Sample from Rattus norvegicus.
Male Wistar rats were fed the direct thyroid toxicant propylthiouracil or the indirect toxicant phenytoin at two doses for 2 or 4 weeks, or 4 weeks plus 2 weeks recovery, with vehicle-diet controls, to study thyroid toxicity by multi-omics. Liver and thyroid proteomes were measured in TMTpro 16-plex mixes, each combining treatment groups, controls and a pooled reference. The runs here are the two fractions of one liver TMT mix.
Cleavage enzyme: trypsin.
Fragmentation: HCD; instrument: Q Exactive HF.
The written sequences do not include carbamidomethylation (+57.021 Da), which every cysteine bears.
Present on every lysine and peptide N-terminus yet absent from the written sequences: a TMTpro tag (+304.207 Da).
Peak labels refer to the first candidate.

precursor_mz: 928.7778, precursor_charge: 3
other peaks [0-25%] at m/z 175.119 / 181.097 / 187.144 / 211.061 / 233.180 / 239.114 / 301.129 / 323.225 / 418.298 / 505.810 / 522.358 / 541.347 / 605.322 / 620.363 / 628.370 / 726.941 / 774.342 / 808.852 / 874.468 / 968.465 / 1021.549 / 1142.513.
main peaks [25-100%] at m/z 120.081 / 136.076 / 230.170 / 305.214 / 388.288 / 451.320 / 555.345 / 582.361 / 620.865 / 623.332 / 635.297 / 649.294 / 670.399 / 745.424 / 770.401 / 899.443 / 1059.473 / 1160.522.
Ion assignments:
* 451.320 = y1+
* 582.361 = y2+
* 745.424 = y3+
* 874.468 = y4+
* 623.332 = b4+
* 770.401 = b5+
* 899.443 = b6+
* 1059.473 = b7+
* 1160.522 = b8+
* 649.294 = b9++
* 774.342 = b11++
* 605.322 = b4-H2O+
* 1142.513 = b8-H2O+
* 808.852 = b12-H2O++
* 239.114 = int(TH)
* 301.129 = int(HY)
* 120.081 = imm. F
* 136.076 = imm. Y
* 305.214 = intact tag
Candidate: GSSSFECTHYSSYLEYMK (confident, 99%)
Mods: only the fixed ones
Elemental formula: C111[13C]14H184N24[15N]4O39S2
Theoretical neutral mass: 2783.3068 Da
Intensity explained: 53%
Bonds covered: 11 of 17
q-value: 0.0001
Protein match: Catechol O-methyltransferase (Comt, P22734)
Position in protein: 228-245
Organism: Rattus norvegicus